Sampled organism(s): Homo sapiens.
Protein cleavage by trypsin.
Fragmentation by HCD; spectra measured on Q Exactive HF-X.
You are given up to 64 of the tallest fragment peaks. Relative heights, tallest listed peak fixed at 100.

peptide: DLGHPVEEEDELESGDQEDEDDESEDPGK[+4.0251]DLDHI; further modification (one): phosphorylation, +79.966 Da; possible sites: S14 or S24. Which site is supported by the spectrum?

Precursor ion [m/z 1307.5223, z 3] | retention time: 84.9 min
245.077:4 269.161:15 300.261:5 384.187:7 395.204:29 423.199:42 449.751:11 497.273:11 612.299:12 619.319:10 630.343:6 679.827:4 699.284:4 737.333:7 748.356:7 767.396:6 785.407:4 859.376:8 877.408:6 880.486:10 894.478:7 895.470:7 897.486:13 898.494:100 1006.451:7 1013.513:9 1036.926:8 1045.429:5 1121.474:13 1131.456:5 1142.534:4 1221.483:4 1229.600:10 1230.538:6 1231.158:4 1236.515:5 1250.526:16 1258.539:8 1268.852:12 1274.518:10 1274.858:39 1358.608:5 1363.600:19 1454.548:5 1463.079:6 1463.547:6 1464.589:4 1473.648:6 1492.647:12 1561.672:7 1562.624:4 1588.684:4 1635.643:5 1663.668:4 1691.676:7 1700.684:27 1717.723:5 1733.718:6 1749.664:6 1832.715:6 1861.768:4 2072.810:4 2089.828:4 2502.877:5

S14 is the modified position, so the peptide reads DLGHPVEEEDELES[+79.9663]GDQEDEDDESEDPGK[+4.0251]DLDHI. The evidence from y13++ at 737.333, y15++ at 859.376 and y11+ at 1229.600 fits S14 and not S24.

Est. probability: 99%
Fragment annotation: y8+ at 898.494, b4+ at 423.199, precursor-H3PO4+++ at 1274.858, a4+ at 395.204, y15-NH3+ at 1700.684, b12+ at 1363.600, b11+ at 1250.526, y2+ at 269.161, b10+ at 1121.474, b13+ at 1492.647, y5+ at 612.299, y4+ at 497.273, y8++ at 449.751, y8-H2O+ at 880.486, b6+ at 619.319, y11+ at 1229.600, y9+ at 1013.513, y18-NH3++ at 1036.926, y15++ at 859.376, b14-H3PO4+ at 1561.672, b7+ at 748.356, y3+ at 384.187, y13++ at 737.333, b9+ at 1006.451, y13+ at 1473.648, int. PGK[+4.0251]DLD at 630.343, y30++ at 1749.664, b16-H3PO4+ at 1733.718, b8+ at 877.408, b25++ at 1454.548, y18++ at 1045.429, y20++ at 1131.456, y15+ at 1717.723, y14+ at 1588.684, int. ED at 245.077, y18+ at 2089.828, int. PVEEED at 699.284, b17-H3PO4+ at 1861.768, y18-NH3+ at 2072.810, y12++ at 679.827, b30-H3PO4++ at 1663.668